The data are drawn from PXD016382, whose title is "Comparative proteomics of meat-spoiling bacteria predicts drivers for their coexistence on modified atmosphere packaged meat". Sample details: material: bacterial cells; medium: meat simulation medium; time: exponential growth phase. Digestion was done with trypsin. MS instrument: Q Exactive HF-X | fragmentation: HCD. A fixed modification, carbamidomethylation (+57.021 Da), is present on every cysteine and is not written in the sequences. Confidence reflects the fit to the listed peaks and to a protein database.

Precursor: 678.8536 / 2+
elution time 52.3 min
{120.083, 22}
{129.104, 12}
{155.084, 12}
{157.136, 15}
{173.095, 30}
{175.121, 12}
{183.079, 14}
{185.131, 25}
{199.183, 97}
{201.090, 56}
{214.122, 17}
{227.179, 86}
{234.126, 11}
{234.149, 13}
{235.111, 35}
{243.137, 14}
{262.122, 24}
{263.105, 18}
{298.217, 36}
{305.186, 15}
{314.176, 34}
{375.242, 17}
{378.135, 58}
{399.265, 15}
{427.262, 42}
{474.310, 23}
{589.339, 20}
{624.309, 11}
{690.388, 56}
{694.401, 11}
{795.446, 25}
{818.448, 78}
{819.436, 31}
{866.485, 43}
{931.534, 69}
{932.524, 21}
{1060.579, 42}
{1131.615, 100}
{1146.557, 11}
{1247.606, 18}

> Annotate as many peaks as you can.
694.401 -> y5; 795.446 -> y6; 866.485 -> y7; 263.105 -> b2; 378.135 -> b3; 129.104 -> y1-H2O; 235.111 -> a2; 120.083 -> imm. F

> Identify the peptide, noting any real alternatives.
DFDIATYIDRK, probability 99%

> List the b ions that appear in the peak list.
b2 and b3.

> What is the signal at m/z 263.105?
Ion: b2. m/z: 263.105. Corresponds to the first 2 residues (DF), charge 1+.

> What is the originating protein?
3-oxoacyl-[acyl-carrier-protein] synthase 2 (fabF, A0A1D2KUI8, Brochothrix thermosphacta), residues 55 to 65.